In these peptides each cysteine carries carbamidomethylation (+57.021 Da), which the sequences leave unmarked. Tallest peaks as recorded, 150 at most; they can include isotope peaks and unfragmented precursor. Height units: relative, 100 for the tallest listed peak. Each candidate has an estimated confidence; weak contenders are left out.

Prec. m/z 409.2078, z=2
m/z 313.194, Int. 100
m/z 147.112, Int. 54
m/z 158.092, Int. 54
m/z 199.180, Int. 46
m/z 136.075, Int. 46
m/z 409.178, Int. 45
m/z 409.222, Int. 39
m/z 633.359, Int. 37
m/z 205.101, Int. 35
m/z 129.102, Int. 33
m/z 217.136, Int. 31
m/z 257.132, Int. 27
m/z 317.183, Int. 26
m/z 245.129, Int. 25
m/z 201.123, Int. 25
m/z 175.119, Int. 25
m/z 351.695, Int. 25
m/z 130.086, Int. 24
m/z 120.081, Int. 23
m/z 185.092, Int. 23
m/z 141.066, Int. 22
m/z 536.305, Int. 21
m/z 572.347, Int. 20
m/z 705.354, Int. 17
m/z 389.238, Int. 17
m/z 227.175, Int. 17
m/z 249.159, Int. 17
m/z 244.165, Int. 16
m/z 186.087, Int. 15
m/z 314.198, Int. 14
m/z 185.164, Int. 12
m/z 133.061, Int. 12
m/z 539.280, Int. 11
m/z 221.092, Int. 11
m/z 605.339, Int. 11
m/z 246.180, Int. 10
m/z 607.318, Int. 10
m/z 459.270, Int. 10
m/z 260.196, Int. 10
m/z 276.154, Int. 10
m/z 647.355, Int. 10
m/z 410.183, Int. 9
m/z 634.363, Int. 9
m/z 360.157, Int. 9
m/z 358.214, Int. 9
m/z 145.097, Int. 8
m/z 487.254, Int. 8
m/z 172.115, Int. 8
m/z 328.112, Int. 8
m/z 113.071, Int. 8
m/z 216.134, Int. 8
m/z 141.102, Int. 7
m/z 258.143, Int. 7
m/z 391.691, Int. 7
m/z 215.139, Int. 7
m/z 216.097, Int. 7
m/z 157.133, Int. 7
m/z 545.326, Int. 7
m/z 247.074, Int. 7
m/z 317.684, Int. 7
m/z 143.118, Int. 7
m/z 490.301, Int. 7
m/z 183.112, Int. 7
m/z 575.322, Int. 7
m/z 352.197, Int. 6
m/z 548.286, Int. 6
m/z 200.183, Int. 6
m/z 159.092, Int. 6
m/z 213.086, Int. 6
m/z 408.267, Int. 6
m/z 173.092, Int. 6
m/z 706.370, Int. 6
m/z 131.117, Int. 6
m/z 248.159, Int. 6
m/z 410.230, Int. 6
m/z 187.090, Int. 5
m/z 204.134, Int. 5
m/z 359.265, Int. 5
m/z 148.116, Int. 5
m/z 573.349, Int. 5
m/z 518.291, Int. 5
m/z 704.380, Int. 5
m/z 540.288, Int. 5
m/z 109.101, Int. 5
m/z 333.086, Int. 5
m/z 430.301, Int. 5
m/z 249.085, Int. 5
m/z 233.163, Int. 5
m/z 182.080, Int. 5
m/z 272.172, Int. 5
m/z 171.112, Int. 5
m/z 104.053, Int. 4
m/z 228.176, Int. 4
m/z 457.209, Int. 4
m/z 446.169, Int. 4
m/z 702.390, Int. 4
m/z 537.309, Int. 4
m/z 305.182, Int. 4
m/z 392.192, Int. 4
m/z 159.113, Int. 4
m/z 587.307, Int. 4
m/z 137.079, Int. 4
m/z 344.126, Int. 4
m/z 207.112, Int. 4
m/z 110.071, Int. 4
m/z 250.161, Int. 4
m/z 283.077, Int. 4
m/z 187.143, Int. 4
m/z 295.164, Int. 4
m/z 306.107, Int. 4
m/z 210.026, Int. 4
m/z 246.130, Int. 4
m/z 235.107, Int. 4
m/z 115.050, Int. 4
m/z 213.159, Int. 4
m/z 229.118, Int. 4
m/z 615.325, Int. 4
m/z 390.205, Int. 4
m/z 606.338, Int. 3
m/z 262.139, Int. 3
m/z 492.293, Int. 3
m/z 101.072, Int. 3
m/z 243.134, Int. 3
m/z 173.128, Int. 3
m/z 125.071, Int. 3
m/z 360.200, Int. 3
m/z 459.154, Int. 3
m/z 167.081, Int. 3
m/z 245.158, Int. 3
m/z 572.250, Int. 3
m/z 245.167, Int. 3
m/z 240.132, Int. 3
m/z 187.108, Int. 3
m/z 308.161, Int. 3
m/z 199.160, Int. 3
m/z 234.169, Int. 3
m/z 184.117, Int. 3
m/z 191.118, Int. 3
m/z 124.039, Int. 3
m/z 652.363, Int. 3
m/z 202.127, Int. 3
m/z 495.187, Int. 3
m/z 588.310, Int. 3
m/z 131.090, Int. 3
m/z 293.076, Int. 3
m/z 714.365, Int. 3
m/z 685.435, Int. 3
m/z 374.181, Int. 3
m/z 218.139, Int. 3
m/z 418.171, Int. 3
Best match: DPDMLVK
ID confidence: probable, 90%
PTMs: none
Chemical formula: C35H60N8O12S
Error: -5.0 ppm
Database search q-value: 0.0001
Measured neutral mass: 816.401 Da
Stretches of unproven order: none
Fragment matches:
y1 147.112
y2 246.180
y3 359.265
y4 490.301
y5 605.339
y6 702.390
y6²⁺ 351.695
b2 213.086
b3 328.112
b4 459.154
y1-H2O 129.102
y1-NH3 130.086
a2 185.092
M immonium 104.053
y1-NH3+i 131.090
y1+i 148.116
y6²⁺+i 352.197
y5+i 606.338
Looks chimeric with: MIIVANR (2+, m/z 408.74): y1 175.119, b2 245.129, b3 358.214, y3 360.200, y5 572.347, y6 685.435

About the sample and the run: The analysed material came from Arabidopsis thaliana. Experimental condition: material: anthers; time: flower stage 12-15; genotype: QQS overexpression (35S:QQS-GFP); extract: anti-GFP immunoprecipitation. The peptides come from proteins digested with trypsin. Which instrument and fragmentation? LTQ and HCD.